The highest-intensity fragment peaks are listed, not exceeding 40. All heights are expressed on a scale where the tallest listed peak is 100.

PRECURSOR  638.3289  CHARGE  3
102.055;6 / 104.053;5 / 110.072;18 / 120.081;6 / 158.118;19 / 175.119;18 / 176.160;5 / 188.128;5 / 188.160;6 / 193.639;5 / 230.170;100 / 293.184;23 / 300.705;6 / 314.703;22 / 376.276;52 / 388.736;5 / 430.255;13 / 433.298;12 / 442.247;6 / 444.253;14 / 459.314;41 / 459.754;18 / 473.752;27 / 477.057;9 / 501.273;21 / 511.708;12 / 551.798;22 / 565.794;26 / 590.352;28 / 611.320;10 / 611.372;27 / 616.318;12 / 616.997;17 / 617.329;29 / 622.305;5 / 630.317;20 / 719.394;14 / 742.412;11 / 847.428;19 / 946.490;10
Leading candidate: [TMT6plex]-RLEMQNEEM[Oxidation]MK[TMT6plex] (prob. 50%) or [TMT6plex]-RLEMQNEEMM[Oxidation]K[TMT6plex] (prob. 45%)
Protein match: Cardiomyopathy-associated protein 5 (Cmya5, Q70KF4); Species: Mus musculus; Measured neutral mass: 1911.965 Da
Ion assignments (top candidate): 376.276 y1, 193.639 b1 2+, 314.703 b3 2+, 444.253 b5 2+, 501.273 b6 2+, 565.794 b7 2+, 630.317 b8 2+, 590.352 y3-CH4SO, 719.394 y4-CH4SO, 611.372 b3-NH3, 742.412 b4-NH3, 616.997 prec-CH4SO 3+, 102.055 imm(E), 104.053 imm(M), 230.170 tag ion, 617.329 prec-CH4SO 3+ isotope

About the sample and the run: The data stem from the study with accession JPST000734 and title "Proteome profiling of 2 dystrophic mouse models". Biological source: Mus musculus. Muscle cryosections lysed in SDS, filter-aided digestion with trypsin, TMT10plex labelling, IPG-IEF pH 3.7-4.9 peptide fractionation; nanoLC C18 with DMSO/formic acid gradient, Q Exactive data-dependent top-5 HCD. Digestion of the proteins employed trypsin. Instrument: Q Exactive, HCD.